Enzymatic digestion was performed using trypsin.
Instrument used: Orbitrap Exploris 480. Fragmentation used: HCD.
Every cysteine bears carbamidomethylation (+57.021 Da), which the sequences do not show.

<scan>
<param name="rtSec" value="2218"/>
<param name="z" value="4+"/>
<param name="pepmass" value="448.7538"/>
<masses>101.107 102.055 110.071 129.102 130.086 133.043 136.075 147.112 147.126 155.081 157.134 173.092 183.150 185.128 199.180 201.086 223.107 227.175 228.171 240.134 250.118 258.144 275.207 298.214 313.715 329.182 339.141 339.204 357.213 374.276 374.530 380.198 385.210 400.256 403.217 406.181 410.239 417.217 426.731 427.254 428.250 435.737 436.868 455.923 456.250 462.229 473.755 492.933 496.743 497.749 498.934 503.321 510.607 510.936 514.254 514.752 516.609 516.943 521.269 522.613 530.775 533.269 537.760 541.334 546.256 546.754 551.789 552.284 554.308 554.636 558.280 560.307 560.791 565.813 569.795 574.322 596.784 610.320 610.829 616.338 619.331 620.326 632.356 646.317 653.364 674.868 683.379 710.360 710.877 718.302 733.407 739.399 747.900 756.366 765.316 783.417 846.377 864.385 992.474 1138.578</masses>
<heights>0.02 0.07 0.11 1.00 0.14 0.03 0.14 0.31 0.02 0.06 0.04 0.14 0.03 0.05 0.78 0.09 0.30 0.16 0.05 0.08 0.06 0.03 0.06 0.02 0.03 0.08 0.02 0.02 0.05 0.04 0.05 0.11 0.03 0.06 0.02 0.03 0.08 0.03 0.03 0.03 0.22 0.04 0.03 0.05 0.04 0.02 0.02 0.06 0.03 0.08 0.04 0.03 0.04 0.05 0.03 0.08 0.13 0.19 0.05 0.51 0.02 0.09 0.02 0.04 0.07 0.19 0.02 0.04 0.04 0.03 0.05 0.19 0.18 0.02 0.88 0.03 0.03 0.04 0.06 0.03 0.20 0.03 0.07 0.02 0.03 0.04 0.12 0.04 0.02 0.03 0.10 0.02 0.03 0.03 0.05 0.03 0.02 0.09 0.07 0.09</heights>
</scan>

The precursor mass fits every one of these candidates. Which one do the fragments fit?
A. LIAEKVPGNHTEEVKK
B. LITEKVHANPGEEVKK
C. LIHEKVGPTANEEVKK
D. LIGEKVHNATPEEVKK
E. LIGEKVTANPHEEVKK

Best fit: A

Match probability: 90%
Alternative assignments: IIAEKVPGNHTEEVKK, probability 10%
Ion assignments, assuming the first:
imm K: 101.107
imm E: 102.055
imm H: 110.071
y1-H2O+: 129.102
y1-NH3+: 130.086
y1+: 147.112
int(PG): 155.081
int(IA-CO): 157.134
int(AE-CO): 173.092
int(IA): 185.128
a2+: 199.180
int(AE): 201.086
b2+: 227.175
int(KV): 228.171
int(EK-H2O): 240.134
int(EK): 258.144
y2+: 275.207
b3+: 298.214
int(AEK): 329.182
int(EKV-H2O): 339.204
int(EKV): 357.213
y3+: 374.276
y10+++: 380.198
int(PGNH): 406.181
y7-H2O++: 426.731
b4+: 427.254
int(AEKV): 428.250
y7++: 435.737
y12+++: 455.923
y13+++: 498.934
y4+: 503.321
y9++: 521.269
y14+++: 522.613
y15+++: 560.307
y10-H2O++: 560.791
y10++: 569.795
y11-H2O++: 610.320
y11++: 619.331
y5+: 632.356
y12-NH3++: 674.868
y12++: 683.379
y6+: 733.407
y13++: 747.900
y14++: 783.417
y10+: 1138.578